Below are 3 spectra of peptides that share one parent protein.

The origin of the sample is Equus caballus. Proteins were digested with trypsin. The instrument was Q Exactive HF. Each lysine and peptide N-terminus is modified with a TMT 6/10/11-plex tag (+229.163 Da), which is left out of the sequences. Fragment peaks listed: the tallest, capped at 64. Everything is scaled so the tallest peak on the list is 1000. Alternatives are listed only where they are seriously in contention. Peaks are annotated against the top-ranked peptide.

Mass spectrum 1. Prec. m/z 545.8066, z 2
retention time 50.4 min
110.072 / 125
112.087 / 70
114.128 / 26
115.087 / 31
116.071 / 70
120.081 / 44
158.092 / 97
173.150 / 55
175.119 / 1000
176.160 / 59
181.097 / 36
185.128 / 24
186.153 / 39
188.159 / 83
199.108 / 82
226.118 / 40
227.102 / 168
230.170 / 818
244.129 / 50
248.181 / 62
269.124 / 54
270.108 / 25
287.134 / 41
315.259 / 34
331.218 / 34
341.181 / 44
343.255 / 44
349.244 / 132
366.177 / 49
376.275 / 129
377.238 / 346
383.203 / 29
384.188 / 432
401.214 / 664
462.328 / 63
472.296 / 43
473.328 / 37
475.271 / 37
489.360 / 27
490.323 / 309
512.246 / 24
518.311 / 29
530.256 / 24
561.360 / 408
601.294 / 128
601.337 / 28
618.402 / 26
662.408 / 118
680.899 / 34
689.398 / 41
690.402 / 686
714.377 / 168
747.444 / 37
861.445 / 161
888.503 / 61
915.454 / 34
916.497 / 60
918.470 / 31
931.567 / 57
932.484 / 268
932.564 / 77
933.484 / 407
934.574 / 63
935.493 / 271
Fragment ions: 175.119: y1 +R | 401.214: y3 +PE | 530.256: y4 +E | 601.294: y5 +A | 714.377: y6 +L | 377.238: b1 +F | 490.323: b2 +L | 561.360: b3 +A | 690.402: b4 +E | 916.497: b6 +PE | 158.092: y1-NH3 | 287.134: y2-NH3 | 383.203: y3-H2O | 384.188: y3-NH3 | 512.246: y4-H2O | 349.244: a1 | 462.328: a2 | 662.408: a4 | 888.503: a6 | 185.128: int LA | 199.108: int EP-CO | 227.102: int EP | 112.087: imm(R-NH3) | 120.081: imm(F) | 230.170: cleaved tag
Likeliest peptide: FLAEPER
Confidence: firm

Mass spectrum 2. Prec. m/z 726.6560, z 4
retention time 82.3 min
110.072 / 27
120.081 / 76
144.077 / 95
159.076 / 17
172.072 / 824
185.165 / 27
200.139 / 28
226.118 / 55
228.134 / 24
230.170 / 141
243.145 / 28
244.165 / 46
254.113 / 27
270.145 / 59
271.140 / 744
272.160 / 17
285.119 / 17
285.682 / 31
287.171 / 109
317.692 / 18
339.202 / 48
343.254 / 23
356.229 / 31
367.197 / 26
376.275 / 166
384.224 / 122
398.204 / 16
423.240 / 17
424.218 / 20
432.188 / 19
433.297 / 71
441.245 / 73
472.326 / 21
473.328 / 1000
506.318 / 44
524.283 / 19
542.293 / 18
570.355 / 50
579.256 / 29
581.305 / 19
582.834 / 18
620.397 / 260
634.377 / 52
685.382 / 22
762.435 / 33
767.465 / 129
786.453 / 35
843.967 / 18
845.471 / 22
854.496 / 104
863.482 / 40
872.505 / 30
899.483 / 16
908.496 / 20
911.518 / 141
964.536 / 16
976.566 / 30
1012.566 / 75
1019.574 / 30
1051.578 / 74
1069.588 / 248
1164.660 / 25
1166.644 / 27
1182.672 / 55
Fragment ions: 376.275: y1 +K | 433.297: y2 +G | 570.355: y3 +H | 285.682: y3++ | 685.382: y4 +D | 786.453: y10++ | 843.967: y11++ +D | 964.536: y13++ +LQ | 343.254: b1 +L | 506.318: b2 +Y | 634.377: b3 +Q | 762.435: b4 +Q | 863.482: b5 +T | 976.566: b6 +L | 899.483: y12-NH3++ | 1012.566: y14-NH3++ | 845.471: b5-H2O | 110.072: imm(H) | 230.170: cleaved tag
Likeliest peptide: LYQQTLLQDGLKDMLDHGK
Confidence: firm

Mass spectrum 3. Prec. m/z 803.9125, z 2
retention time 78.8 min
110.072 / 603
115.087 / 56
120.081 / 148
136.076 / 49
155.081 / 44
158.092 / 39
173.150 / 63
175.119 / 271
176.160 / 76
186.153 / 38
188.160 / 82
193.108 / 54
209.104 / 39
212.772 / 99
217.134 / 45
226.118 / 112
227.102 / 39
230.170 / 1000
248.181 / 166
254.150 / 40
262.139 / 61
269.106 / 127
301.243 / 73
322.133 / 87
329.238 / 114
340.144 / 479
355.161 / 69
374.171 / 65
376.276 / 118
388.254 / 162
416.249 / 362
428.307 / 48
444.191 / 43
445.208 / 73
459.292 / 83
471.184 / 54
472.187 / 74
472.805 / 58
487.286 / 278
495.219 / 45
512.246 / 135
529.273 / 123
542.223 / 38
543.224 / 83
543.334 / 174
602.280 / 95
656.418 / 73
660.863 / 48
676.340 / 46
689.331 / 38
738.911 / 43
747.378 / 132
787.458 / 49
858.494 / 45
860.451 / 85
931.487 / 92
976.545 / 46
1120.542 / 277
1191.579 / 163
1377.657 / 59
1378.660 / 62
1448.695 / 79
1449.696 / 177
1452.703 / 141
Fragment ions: 175.119: y1 +R | 529.273: y4 +PQE | 676.340: y5 +F | 747.378: y6 +A | 512.246: y8++ +FE | 1120.542: y9 +P | 1191.579: y10 +A | 416.249: b1 +W | 487.286: b2 +A | 860.451: b5 +PFE | 931.487: b6 +A | 158.092: y1-NH3 | 388.254: a1 | 459.292: a2 | 355.161: int PQE | 374.171: int PFE | 445.208: int APFE | 495.219: int FEAF | 689.331: int PFEAFP | 120.081: imm(F) | 230.170: cleaved tag
Likeliest peptide: WAPFEAFPQER
Confidence: firm

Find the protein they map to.
Kelch like family member 40 (KLHL40, A0A9L0R737).

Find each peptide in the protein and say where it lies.
LYQQTLLQDGLKDMLDHGK (47-65), FLAEPER (96-102), WAPFEAFPQER (572-582).

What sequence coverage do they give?
Residues covered: 37; residues in the protein: 656; coverage: 6%.